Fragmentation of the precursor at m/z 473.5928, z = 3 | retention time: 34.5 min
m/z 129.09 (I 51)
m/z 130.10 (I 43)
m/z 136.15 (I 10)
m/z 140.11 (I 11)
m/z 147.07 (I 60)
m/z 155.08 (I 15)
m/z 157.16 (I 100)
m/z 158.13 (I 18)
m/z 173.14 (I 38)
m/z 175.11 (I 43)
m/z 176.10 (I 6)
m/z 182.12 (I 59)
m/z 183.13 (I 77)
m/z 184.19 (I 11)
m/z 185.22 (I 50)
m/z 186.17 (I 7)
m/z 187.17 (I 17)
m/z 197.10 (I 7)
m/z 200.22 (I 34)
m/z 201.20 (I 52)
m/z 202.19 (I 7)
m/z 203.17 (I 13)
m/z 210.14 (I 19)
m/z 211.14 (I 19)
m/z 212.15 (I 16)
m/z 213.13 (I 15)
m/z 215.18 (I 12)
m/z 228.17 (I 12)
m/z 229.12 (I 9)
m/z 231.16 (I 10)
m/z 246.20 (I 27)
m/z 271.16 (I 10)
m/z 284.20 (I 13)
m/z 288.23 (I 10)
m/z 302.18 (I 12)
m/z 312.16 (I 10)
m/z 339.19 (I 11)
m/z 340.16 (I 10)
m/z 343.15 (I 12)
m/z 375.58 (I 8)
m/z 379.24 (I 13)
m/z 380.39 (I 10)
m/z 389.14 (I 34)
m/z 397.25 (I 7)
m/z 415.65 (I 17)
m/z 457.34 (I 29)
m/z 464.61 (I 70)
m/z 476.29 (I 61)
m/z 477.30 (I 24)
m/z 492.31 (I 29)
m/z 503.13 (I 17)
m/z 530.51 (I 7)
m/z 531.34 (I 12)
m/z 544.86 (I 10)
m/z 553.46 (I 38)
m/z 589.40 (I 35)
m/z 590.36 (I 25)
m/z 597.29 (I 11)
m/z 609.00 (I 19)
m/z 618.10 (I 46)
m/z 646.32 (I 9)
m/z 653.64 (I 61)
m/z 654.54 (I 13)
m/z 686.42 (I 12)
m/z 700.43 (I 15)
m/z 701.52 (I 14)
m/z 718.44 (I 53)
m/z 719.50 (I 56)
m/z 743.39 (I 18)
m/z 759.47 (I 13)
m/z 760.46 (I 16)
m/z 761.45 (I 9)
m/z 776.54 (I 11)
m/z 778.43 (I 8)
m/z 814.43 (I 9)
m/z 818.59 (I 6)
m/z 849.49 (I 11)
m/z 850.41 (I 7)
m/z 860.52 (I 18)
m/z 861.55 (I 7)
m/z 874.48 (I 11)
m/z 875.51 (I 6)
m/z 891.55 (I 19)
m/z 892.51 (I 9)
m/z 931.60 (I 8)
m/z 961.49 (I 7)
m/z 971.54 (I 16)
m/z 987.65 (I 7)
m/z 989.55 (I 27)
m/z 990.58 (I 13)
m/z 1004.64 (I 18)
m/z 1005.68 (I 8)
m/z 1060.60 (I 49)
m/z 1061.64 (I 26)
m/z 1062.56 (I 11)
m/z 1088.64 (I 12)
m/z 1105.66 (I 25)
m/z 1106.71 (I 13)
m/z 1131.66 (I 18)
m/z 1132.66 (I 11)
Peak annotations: 147.07 [y1]; 246.20 [y2]; 457.34 [y4]; 776.54 [y6]; 389.14 [y6++]; 891.55 [y7]; 1004.64 [y8]; 503.13 [y8++]; 1105.66 [y9]; 553.46 [y9++]; 618.10 [y10++]; 653.64 [y11++]; 185.22 [b2]; 530.51 [b9++]; 129.09 [y1-H2O]; 228.17 [y2-H2O]; 987.65 [y8-NH3]; 397.25 [b4-H2O]; 157.16 [a2]; 136.15 [imm Y]; 892.51 [y7 M+1]; 1005.68 [y8 M+1]; 1106.71 [y9 M+1]
Proposed peptide: LAETLDRYPNVK - very strong, 99%
PTMs: none; Chemical formula: C63H103N17O20; Theoretical neutral mass: 1417.7565 Da; Mass error: +0.0 ppm; Matched intensity: 30%; Bonds covered: 10 of 11; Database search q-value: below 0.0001; Organism: Mycolicibacterium smegmatis; Measured neutral mass: 1417.757 Da

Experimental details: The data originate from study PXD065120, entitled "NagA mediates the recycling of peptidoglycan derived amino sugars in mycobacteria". organism=Mycolicibacterium smegmatis. Sample conditions: material: whole cells; medium: Middlebrook 7H9; time: mid-exponential phase (OD600 0.8); genotype: wild type. The peptides result from digestion with trypsin. Which instrument? Orbitrap Fusion. Low-resolution MS/MS; allow 0.5 m/z on fragment masses.